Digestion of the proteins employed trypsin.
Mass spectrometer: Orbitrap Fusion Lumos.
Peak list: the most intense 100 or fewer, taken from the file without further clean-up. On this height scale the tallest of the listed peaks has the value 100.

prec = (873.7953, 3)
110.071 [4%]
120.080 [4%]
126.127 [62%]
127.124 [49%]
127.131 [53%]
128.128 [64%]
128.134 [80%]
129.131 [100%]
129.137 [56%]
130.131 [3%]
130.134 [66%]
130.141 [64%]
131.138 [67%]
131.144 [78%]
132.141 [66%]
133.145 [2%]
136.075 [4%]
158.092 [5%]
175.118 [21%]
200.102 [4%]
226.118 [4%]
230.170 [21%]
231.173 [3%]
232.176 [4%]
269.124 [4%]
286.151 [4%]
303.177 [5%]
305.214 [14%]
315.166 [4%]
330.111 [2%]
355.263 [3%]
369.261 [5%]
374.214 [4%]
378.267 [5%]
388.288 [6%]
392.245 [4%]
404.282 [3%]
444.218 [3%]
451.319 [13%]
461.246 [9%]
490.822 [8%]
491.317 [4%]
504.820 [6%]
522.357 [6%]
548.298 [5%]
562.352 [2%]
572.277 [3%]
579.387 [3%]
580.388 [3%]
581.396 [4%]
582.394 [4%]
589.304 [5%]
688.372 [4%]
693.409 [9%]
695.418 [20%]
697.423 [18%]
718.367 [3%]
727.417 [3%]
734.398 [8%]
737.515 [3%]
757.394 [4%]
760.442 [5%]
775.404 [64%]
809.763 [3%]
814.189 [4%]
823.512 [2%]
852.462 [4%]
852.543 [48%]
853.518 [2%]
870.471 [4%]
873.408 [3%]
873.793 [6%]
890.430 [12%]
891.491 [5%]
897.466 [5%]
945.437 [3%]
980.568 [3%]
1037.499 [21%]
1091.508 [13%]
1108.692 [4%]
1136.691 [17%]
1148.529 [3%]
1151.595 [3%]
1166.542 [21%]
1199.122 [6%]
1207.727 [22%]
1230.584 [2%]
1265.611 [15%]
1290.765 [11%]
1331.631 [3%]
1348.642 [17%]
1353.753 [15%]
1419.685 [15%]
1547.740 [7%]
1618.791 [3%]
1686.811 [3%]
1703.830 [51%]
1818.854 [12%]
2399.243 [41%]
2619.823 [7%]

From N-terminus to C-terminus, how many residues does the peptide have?
It has 18 residues.

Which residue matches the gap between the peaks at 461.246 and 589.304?
The spacing comes out at 128.058. That corresponds to glutamine (Q), residue mass 128.059.

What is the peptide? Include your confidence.
(tmtpro)-K(tmtpro)N(deam)GVQAM(ox)VEFDSVQSAQR
Chance of being right: 99%

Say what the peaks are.
reporter ion	129.131
reporter ion	128.134
reporter ion	131.144
reporter ion	131.138
reporter ion	130.134
reporter ion	132.141
reporter ion	130.141
y7	775.404
reporter ion	128.128
reporter ion	126.127
reporter ion	129.137
reporter ion	127.131
y16-64	1703.830
reporter ion	127.124
b2	852.543
b6	1207.727
y9	1037.499
y10	1166.542
y1	175.118
y12-64	1348.642
b5	1136.691
y11	1265.611
y13-64	1419.685
whole tag	305.214
y17-64	1818.854
y8	890.430
b7-64	1290.765
y4	461.246
y14-64	1547.740
b4^2	504.820
prec^3	873.793
y1-17	158.092
b1^2	369.261
y2	303.177
y5	589.304
y2-17	286.151
imm(F)	120.080
prec-64^3	852.462
y3	374.214
int. SVQ	315.166
y6	688.372
a5	1108.692
y7-18	757.394
y4-17	444.218
b1	737.515
reporter ion	130.131
b8^2	727.417
y10-18	1148.529
y5-17	572.277
reporter ion	133.145

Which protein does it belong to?
Heterogeneous nuclear ribonucleoprotein L (Hnrnpl, Q8R081), residues 226 to 243.

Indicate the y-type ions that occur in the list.
y1, y2, y3, y4, y5, y6, y7, y8, y9, y10 and y11.

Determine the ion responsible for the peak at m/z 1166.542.
The ion at m/z 1166.542 is y10, corresponding to the last 10 residues (EFDSVQSAQR), charge 1+.